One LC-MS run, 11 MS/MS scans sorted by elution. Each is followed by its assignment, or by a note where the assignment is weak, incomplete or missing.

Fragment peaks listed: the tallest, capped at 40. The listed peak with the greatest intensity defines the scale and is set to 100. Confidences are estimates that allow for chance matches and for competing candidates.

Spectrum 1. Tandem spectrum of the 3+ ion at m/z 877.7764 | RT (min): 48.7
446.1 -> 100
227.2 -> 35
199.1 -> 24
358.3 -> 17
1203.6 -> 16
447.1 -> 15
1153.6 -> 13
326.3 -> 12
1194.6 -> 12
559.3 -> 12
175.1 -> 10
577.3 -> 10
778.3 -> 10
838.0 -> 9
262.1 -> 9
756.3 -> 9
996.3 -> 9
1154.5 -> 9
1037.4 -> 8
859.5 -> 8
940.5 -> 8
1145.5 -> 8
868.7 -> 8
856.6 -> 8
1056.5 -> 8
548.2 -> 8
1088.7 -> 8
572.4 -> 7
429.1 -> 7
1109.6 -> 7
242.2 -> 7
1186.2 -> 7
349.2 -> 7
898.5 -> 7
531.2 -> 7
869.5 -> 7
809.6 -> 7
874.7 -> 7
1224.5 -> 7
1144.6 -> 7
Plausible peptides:
1. ILVIQNAHLEDAGNYNC(+47.98)RLPSSR (outside chance)
Marked peaks:
446.1,y(4)
227.2,b(2)
199.1,a(2)
358.3,y(6)++
1203.6,y(21)++
447.1,y(4) M+1
1153.6,y(20)++
326.3,b(3)
559.3,y(5)
175.1,y(1)
262.1,y(2)
1037.4,b(18)++
940.5,y(16)++
572.4,y(9)++
429.1,y(4)-NH3
349.2,y(3)
1144.6,y(20)-H2O++

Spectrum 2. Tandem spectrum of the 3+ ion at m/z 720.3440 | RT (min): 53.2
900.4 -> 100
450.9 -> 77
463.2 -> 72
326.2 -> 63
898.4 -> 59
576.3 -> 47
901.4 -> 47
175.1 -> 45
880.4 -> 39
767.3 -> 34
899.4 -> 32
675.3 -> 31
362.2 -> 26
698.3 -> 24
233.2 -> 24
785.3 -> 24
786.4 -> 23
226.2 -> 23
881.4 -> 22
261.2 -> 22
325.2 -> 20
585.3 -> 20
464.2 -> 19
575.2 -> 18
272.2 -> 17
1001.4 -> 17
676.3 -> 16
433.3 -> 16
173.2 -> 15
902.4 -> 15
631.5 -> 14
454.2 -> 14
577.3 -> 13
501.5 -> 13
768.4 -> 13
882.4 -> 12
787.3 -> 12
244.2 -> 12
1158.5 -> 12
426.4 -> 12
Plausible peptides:
1. MQGHMISLPYTPQVIHC(+47.98)R (probable)
Marked peaks:
900.4,y(7)
450.9,y(7)++
463.2,y(3)
326.2,y(2)
898.4,b(8)
576.3,y(4)
901.4,y(7) M+1
175.1,y(1)
880.4,b(8)-H2O
767.3,b(7)-H2O
899.4,b(8) M+1
675.3,y(5)
698.3,b(6)
785.3,b(7)
585.3,b(5)
464.2,y(3) M+1
1001.4,y(8)
676.3,y(5) M+1
631.5,y(10)++
454.2,b(4)
577.3,y(4) M+1
501.5,y(8)++
768.4,b(7)-H2O M+1
1158.5,b(10)

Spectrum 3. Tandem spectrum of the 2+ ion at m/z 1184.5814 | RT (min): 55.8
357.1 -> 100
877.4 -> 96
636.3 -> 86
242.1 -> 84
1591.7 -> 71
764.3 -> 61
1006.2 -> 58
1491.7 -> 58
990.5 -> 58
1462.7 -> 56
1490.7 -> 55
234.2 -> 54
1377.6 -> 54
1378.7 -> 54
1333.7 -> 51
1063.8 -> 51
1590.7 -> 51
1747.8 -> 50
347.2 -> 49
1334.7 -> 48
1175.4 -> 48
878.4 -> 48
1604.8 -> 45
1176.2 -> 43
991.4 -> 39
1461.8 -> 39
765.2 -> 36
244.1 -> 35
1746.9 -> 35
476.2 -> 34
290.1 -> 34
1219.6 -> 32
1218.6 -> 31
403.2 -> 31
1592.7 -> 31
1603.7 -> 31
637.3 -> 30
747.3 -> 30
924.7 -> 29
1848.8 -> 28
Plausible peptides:
1. LQDYTGVEKDEVILQ(+0.98)C(+57.02)EISK (uncertain)
2. LQDYTGVEKDEVILQC(+57.02)EISK isolated at M+1 (outside chance)
A deamidated peptide is hard to tell from a heavier isotope of the unmodified one.
Marked peaks under the best match:
357.1,b(3)
636.3,y(5)
242.1,b(2)
1591.7,y(13)
1491.7,b(13) M+1
1462.7,y(12)
1490.7,b(13)
234.2,y(2)
1377.6,b(12)
1378.7,b(12) M+1
1747.8,y(15)
347.2,y(3)
1334.7,y(11)
1175.4,prec-H2O++
476.2,y(4)
1219.6,y(10)
1592.7,y(13) M+1
1603.7,b(14)
637.3,y(5) M+1
747.3,y(6)-H2O
924.7,y(16)++
1848.8,y(16)

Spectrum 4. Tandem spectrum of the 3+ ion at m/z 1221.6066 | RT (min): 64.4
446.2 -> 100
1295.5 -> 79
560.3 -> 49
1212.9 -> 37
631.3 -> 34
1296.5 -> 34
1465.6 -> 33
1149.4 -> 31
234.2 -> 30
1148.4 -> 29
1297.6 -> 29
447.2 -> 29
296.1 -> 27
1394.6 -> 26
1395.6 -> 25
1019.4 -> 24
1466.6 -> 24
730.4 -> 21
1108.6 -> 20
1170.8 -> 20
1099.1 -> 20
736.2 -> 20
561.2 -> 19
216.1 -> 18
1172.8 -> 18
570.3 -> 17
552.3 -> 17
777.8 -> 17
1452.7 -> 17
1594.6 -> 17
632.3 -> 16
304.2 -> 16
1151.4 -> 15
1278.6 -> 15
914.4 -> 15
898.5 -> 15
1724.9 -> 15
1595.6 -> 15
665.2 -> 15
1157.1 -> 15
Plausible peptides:
1. LTVAGGAISKPLTDQTVAESQEAVFEC(+57.02)EVANPDSK isolated at M+1 (probable)
Marked peaks:
446.2,y(4)
1295.5,y(11)
560.3,y(5)
631.3,y(6)
1296.5,y(11) M+1
1465.6,y(13)
234.2,y(2)
1148.4,y(10)
447.2,y(4) M+1
296.1,b(3)-H2O
1394.6,y(12)
1395.6,y(12) M+1
1019.4,y(9)
730.4,y(7)
1108.6,b(12)
1099.1,b(22)++
561.2,y(5) M+1
216.1,y(2)-H2O
570.3,b(7)
552.3,b(7)-H2O
777.8,b(16)++
1452.7,b(15)
1594.6,y(14)
632.3,y(6) M+1
1278.6,y(11)-NH3
898.5,b(10)
1595.6,y(14) M+1

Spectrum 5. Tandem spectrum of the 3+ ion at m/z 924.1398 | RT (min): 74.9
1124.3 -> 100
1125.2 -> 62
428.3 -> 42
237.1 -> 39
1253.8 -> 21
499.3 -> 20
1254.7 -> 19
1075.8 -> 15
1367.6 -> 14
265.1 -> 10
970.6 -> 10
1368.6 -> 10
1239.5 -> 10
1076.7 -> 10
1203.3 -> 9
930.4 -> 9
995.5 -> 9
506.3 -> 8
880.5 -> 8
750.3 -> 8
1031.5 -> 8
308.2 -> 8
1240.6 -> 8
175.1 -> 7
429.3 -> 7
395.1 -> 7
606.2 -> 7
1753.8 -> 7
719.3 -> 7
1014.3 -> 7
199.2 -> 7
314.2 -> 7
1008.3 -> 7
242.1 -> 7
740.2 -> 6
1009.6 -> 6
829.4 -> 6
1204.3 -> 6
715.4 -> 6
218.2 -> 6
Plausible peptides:
1. TYTGTPPISVSWIKDEYLISQSER (secure)
Marked peaks:
1124.3,y(19)++
237.1,a(2)
1253.8,y(22)++
1075.8,y(18)++
1367.6,y(11)
265.1,b(2)
970.6,y(16)++
1368.6,y(11) M+1
1239.5,y(10)
1203.3,y(21)++
995.5,y(8)
506.3,b(5)-H2O
1240.6,y(10) M+1
175.1,y(1)
395.1,a(4)
606.2,y(5)
1753.8,y(14)
719.3,y(6)

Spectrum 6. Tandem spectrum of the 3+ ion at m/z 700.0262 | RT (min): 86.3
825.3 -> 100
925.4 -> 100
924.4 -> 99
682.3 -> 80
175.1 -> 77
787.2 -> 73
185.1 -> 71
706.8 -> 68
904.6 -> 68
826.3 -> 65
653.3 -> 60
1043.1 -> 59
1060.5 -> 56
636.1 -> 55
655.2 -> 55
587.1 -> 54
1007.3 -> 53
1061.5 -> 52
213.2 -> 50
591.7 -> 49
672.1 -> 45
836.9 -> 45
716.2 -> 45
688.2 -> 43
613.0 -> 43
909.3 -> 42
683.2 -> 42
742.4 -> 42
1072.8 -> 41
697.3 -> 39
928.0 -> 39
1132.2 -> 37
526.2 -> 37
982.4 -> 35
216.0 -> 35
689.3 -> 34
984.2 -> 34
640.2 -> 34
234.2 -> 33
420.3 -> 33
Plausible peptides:
1. VLLDAGFTNELVQNYWSK isolated at M+1 (probable)
Marked peaks:
825.3,y(6)
924.4,y(7)
185.1,a(2)
826.3,y(6) M+1
1060.5,b(10)
213.2,b(2)
697.3,y(5)
234.2,y(2)
420.3,y(3)

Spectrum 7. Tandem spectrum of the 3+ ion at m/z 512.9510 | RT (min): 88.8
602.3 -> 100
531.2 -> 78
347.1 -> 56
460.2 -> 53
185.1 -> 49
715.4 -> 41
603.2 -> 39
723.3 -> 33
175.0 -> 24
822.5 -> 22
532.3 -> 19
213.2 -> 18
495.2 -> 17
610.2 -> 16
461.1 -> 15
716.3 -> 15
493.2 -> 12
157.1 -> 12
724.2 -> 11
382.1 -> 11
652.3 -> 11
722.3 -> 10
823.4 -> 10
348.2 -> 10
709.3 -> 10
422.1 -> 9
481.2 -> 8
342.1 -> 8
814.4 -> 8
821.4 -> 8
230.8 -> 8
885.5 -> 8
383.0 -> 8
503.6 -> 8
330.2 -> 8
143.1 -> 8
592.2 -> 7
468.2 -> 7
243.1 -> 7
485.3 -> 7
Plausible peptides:
1. VIQ(+0.98)YFAVIAAIGDR (secure)
Marked peaks:
602.3,y(6)
531.2,y(5)
347.1,y(3)
460.2,y(4)
185.1,a(2)
715.4,y(7)
603.2,y(6) M+1
723.3,b(6)
175.0,y(1)
822.5,b(7)
532.3,y(5) M+1
213.2,b(2)
461.1,y(4) M+1
716.3,y(7) M+1
157.1,y(1)-H2O
724.2,b(6) M+1
652.3,b(5)
823.4,b(7) M+1
342.1,b(3)
814.4,y(8)
230.8,y(4)++
885.5,y(9)
503.6,b(9)++
330.2,y(3)-NH3
468.2,b(8)++

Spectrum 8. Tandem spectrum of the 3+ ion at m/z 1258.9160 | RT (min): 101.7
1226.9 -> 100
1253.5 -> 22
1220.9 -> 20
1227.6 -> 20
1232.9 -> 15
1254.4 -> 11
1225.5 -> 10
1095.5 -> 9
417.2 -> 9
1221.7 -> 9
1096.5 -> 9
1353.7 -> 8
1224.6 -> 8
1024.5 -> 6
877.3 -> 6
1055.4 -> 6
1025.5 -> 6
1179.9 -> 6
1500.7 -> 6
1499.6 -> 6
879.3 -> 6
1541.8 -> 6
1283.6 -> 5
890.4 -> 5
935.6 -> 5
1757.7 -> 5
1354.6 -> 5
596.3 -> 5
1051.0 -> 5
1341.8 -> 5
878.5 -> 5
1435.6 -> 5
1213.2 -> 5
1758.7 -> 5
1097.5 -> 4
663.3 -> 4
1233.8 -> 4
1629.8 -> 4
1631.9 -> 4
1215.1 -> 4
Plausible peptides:
1. RAGGANS(+79.97)NVFSMFEQTQIQEFKEAFTIMDQNR (uncertain)
2. RAGGANSNVFS(+79.97)MFEQTQIQEFKEAFTIMDQNR (outside chance)
Too few site-determining ions to place the modification firmly.
Marked peaks under the best match:
1095.5,y(9)
417.2,y(3)
1224.6,y(10)
1024.5,y(8)
877.3,y(7)
1499.6,y(12)
890.4,b(9)-NH3
935.6,y(15)++
596.3,b(7)-H3PO4
663.3,y(5)

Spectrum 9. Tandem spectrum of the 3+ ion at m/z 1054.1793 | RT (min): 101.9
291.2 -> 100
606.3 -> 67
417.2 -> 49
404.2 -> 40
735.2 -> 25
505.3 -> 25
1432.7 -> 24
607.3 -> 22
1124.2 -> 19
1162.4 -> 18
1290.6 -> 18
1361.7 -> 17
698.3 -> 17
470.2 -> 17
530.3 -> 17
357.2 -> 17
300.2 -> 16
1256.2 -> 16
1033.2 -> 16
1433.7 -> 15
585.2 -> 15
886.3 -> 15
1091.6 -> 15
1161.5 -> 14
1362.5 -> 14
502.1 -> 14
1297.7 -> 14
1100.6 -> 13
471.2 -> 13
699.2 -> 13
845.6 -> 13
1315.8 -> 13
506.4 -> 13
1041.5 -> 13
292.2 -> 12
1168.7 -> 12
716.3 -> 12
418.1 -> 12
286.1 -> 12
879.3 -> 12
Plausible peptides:
1. MGIDISVLMGANIANEVAAEKFC(+47.98)ETTIGSK (probable)
Marked peaks:
291.2,y(3)
606.3,y(6)
417.2,b(4)
404.2,y(4)
505.3,y(5)
1432.7,y(13)
607.3,y(6) M+1
1290.6,y(11)
1361.7,y(12)
698.3,b(7)-H2O
530.3,b(5)
1433.7,y(13) M+1
886.3,y(8)
1161.5,y(10)
1362.5,y(12) M+1
1297.7,b(13)-H2O
716.3,b(7)
418.1,b(4) M+1

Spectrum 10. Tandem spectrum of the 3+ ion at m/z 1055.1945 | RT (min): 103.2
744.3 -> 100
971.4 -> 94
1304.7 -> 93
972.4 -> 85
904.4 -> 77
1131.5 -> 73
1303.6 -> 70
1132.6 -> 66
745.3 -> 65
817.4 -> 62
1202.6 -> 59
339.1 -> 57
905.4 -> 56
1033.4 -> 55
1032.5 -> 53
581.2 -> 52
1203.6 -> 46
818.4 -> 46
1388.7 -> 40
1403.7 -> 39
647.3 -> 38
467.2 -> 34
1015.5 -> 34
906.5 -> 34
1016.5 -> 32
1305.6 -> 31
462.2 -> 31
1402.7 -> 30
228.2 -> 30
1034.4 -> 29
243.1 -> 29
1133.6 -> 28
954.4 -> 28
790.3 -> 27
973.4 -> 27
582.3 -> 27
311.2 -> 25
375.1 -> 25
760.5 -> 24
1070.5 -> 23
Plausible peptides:
1. ENLQNYN(-17.03)LVTDTPLYVTAVQSGINASEVK (uncertain)
Marked peaks:
744.3,b(6)-H2O
904.4,y(9)
1131.5,y(11)
1303.6,y(13)
1132.6,y(11) M+1
817.4,y(8)
1202.6,y(12)
339.1,b(3)-H2O
905.4,y(9) M+1
1032.5,y(10)
581.2,b(5)-H2O
1203.6,y(12) M+1
1388.7,b(12)
647.3,y(6)
467.2,b(4)-H2O
462.2,y(4)
1402.7,y(14)
228.2,y(2)-H2O
243.1,b(4)++
954.4,b(8)-H2O
375.1,y(3)
760.5,y(7)

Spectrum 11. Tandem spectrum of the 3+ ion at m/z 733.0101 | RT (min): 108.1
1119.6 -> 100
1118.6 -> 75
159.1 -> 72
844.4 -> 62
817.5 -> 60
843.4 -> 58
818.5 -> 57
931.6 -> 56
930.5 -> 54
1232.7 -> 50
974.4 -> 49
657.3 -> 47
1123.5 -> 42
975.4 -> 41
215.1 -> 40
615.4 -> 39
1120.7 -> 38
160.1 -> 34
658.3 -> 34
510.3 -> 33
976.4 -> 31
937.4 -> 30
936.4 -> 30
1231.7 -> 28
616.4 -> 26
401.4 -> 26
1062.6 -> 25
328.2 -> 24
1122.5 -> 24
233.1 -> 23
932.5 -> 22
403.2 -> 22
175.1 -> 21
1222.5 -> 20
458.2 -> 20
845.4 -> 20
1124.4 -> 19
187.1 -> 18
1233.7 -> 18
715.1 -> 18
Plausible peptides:
1. KMDVADFEWVMWFTSFR isolated at M+2 (secure)
Marked peaks:
159.1,imm. W
843.4,y(6)
974.4,y(7)
657.3,y(5)
510.3,y(4)
937.4,b(15)++
936.4,b(8)
1122.5,b(9)
175.1,y(1)

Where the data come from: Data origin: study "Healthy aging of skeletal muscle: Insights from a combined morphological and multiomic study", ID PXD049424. In terms of species, the sample is from Homo sapiens. Label-free proteomic profiling of healthy human skeletal muscle biopsies from two groups, to describe molecular differences in muscle under physiological conditions. The proteomes of the two groups were compared as part of a combined morphological, transcriptomic and proteomic study. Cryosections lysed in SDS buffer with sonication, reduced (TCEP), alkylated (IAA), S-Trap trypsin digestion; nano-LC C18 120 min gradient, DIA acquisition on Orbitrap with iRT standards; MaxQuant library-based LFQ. Sample conditions: material: skeletal muscle biopsy; clinical group: healthy (no neuromuscular disorder); extract: whole tissue protein lysate, tryptic digest. Cleaved with trypsin. Tandem mass spectra were obtained on Orbitrap Fusion Lumos by means of HCD fragmentation. MS2 resolution: low (0.5 m/z tolerance).